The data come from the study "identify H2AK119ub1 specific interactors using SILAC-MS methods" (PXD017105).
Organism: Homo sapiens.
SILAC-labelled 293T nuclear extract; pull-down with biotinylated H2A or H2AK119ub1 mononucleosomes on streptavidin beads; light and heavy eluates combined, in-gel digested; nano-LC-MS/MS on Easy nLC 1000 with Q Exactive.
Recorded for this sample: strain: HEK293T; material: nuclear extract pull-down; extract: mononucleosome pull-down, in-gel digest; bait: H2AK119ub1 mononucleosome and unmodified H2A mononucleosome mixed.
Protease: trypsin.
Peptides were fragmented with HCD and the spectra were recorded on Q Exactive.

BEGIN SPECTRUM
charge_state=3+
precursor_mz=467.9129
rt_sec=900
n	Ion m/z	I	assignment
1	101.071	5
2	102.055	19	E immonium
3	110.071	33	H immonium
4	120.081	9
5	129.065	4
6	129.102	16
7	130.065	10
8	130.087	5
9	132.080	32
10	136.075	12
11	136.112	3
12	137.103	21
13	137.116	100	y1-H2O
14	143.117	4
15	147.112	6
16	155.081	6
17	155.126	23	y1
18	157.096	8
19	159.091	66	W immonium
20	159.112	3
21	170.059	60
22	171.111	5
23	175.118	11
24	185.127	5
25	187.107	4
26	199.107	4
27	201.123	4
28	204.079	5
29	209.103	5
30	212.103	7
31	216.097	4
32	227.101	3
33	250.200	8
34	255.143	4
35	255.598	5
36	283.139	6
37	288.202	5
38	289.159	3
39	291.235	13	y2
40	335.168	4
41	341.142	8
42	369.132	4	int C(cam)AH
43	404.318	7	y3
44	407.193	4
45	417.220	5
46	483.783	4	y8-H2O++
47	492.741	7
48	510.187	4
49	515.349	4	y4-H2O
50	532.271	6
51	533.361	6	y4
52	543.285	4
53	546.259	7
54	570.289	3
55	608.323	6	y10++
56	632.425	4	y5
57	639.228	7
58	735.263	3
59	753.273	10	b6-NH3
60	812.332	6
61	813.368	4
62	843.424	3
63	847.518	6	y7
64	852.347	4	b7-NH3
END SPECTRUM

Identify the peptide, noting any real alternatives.
#1 WC(cam)AHTNVELK(+8)K(+8) (confidence 0.99)

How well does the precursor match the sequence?
By calculation the m/z is 467.9141, which means an error of -2.6 ppm.

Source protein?
DNA-dependent protein kinase catalytic subunit (PRKDC, P78527), residues 300 to 310.

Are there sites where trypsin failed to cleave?
No missed sites.